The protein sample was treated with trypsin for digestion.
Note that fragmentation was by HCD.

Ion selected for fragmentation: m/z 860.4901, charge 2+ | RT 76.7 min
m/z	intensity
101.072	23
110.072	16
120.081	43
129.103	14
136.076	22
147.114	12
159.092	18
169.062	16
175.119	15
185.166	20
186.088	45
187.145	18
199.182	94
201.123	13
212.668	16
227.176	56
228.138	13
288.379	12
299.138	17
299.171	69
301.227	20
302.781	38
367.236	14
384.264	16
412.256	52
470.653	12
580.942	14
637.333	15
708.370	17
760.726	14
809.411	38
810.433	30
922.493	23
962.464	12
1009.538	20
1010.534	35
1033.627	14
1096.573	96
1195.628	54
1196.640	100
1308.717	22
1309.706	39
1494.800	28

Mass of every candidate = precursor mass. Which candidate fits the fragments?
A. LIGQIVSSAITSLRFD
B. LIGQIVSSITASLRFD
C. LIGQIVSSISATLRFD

LIGQIVSSITASLRFD (B). Matched b and y ions per candidate: 8 for A, 10 for B and 8 for C.

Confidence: confident
Peak identities: 1096.573 (y10), 199.182 (a2), 299.171 (int IGQ), 227.176 (b2), 1195.628 (y11), 412.256 (b4), 186.088 (int GQ), 120.081 (imm(F)), 809.411 (y7), 922.493 (y8), 101.072 (imm(Q)), 1308.717 (y12), 1009.538 (y9), 708.370 (y6), 384.264 (a4), 637.333 (y5), 201.123 (int SI)